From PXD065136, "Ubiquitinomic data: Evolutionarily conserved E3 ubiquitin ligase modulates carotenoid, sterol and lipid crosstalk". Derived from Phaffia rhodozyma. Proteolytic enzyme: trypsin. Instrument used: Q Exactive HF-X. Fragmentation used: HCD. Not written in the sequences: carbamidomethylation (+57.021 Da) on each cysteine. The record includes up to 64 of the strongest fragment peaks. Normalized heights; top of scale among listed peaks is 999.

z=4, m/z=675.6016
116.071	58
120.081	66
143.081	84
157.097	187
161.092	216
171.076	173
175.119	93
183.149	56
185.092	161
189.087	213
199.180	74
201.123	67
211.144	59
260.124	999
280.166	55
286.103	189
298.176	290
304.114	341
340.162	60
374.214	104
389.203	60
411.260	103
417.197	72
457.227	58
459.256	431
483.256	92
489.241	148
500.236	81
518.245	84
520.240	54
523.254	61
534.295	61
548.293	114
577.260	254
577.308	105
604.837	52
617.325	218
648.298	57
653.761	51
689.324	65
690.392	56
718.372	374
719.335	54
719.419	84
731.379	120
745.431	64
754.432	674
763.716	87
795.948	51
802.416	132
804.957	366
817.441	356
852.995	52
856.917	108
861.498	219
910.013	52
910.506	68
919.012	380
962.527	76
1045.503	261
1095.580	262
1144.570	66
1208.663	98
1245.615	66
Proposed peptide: SPLLPTHLQPNQQTVDQAK(+114.04)DQAR
Confidence: near certain, 99%
Mods: a diglycine remnant of ubiquitin on K19 | Formula: C114H187N37O39 | Monoisotopic mass: 2698.3787 Da | Matched intensity: 24% | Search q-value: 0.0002 | From protein: HAM1-like N-terminal domain-containing protein (A0A0F7SG25) | Protein positions: 6-28 | Species: Phaffia rhodozyma | Precursor neutral mass: 2698.377 Da
Ions assigned:
298.176 b(3)
1045.503 y(8)
157.097 a(2)
185.092 b(2)
489.241 y(4)
802.416 y(6)
731.379 y(5)
856.917 y(14)^2
577.308 internal PTHLQ
374.214 y(3)
411.260 b(4)
175.119 y(1)
763.716 y(19)^3
1144.570 y(9)
1245.615 y(10)
523.254 y(8)^2
534.295 b(10)-NH3^2
340.162 internal QPN
457.227 y(7)-NH3^2
280.166 b(3)-H2O
Further peaks fit a co-eluting peptide: TSDLTPRPNIIVTGTPGTGK, 3+, precursor 675.70. Ions: b(2) 189.087, b(3) 304.114, b(4) 417.197, y(5) 459.256, b(5) 518.245, y(7) 617.325, y(8) 718.372, y(9) 817.441, b(10) 1095.580, b(11) 1208.663